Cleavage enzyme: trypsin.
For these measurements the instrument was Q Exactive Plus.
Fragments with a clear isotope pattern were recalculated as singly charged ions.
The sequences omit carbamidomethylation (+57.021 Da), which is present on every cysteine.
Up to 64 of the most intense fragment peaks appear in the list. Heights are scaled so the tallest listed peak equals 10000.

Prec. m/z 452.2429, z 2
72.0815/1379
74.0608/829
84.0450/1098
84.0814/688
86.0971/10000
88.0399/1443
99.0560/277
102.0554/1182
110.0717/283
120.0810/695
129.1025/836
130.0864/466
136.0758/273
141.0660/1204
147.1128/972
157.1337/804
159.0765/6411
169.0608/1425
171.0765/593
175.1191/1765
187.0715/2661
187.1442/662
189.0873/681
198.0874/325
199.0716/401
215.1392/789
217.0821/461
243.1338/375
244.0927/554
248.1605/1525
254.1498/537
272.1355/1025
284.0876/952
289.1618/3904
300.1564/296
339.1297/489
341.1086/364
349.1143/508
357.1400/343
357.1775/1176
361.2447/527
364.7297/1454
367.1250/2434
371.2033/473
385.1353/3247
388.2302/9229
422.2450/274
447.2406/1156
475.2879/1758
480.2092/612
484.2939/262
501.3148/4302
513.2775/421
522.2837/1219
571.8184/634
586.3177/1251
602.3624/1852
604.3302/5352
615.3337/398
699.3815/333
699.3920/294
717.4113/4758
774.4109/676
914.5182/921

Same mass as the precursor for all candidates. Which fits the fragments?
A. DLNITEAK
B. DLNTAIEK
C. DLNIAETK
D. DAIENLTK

Candidate D.

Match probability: 0.99
Peak annotations: 86.0971: imm(L/I); 159.0765: a2; 604.3302: y5; 717.4113: y6; 187.0715: b2; 475.2879: y4; 248.1605: y2; 88.0399: a1; 169.0608: b2-18; 586.3177: y5-18; 102.0554: imm(E); 357.1775: int IEN; 84.0450: imm(E-18); 147.1128: y1; 129.1025: y1-18; 74.0608: imm(T); 215.1392: int LT; 84.0814: imm(K-17); 187.1442: int LT-28; 244.0927: int EN; 361.2447: y3; 130.0864: y1-17; 243.1338: int IE; 300.1564: b3